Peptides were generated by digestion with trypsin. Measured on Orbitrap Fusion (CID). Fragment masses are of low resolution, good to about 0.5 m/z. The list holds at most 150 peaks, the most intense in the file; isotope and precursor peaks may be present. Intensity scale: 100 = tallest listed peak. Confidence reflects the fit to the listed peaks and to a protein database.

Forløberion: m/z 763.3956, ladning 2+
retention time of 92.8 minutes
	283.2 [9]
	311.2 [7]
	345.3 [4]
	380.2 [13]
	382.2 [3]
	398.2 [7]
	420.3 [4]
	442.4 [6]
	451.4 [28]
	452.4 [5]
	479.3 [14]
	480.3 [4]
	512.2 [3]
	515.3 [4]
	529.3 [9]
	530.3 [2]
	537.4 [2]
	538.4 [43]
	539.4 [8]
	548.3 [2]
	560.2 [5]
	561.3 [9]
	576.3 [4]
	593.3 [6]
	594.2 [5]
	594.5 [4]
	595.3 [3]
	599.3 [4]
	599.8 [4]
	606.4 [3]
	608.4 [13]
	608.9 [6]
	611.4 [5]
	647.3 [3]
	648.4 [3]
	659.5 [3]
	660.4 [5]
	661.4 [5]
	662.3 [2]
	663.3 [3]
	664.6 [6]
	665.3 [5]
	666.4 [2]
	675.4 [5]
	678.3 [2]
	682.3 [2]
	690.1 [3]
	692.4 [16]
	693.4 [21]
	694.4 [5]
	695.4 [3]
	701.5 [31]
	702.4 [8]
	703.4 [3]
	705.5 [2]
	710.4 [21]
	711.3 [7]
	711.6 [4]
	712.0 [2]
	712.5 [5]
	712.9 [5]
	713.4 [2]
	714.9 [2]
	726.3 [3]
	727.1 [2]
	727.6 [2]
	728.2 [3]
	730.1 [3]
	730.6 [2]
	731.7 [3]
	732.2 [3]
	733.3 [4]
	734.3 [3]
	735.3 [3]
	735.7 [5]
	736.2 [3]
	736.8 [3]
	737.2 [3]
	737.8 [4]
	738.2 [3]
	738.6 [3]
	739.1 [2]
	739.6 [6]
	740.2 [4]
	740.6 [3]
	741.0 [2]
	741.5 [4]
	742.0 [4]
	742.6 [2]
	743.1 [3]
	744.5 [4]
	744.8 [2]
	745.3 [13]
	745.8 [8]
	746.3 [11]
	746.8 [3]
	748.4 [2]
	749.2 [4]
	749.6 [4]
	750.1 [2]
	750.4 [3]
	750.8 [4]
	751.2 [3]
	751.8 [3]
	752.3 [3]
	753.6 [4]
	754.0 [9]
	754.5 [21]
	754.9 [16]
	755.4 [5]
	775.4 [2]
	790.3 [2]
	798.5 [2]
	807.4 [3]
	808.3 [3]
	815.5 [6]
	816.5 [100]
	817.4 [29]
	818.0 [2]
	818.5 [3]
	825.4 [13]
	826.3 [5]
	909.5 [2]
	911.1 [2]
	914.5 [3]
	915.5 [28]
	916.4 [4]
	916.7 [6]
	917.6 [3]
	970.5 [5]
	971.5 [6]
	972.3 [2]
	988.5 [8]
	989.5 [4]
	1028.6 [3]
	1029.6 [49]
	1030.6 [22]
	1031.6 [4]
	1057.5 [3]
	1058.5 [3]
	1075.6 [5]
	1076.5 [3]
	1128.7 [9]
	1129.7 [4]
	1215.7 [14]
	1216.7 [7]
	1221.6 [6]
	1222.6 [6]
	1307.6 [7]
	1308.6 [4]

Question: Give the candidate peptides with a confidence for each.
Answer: FYSVNVDYSK[+304.2054]
Confidence: 99%

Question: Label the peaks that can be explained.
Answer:
y4	816.5
y6	1029.6
y2	538.4
y3	701.5
y4 isotope	817.4
y1	451.4
y5	915.5
y6 isotope	1030.6
b6-17	693.4
b6	710.4
precursor-18^2+	754.5
b6-18	692.4
y8	1215.7
b4-18	479.3
y8^2+	608.4
b3-18	380.2
b7	825.4
y7	1128.7
a2	283.2
y3 isotope	702.4
b8	988.5
y2 isotope	539.4
b3	398.2
y8 isotope	1216.7
b2	311.2
b6 isotope	711.3
b8-17	971.5
b5-18	593.3
b6-17 isotope	694.4
b5	611.4
b9	1075.6
b8-18	970.5
b7 isotope	826.3
y1 isotope	452.4
b4-18 isotope	480.3
b8 isotope	989.5
y7 isotope	1129.7
y5 isotope	916.4
b9 isotope	1076.5
b7-18	807.4
b9-18	1057.5
b8-17 isotope	972.3
y4-18	798.5

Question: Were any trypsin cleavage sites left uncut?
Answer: No, none.